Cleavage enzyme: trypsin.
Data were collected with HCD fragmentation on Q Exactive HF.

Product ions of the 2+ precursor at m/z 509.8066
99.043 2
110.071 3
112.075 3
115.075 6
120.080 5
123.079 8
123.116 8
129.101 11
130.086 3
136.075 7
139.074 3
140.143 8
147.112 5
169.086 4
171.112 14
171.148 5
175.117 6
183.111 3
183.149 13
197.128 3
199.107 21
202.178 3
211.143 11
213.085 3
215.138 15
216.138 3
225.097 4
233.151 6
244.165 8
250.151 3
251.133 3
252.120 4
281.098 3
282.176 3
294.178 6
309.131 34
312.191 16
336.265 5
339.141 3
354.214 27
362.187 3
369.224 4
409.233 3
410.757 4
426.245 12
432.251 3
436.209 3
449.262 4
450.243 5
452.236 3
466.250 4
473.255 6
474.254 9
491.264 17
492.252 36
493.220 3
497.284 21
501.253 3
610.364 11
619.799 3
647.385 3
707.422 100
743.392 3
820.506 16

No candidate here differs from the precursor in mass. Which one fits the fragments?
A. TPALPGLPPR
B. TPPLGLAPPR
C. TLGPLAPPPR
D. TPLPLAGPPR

D - TPLPLAGPPR.

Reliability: 0.99
Fragment assignments: y1 (175.117); y3 (369.224); y4 (426.245); y5 (497.284); y6 (610.364); y7 (707.422); y7^2 (354.214); y8 (820.506); y8^2 (410.757); b2 (199.107); b3 (312.191); b3-18 (294.178); a2 (171.112); int(PL-28) (183.149); int(PL) (211.143)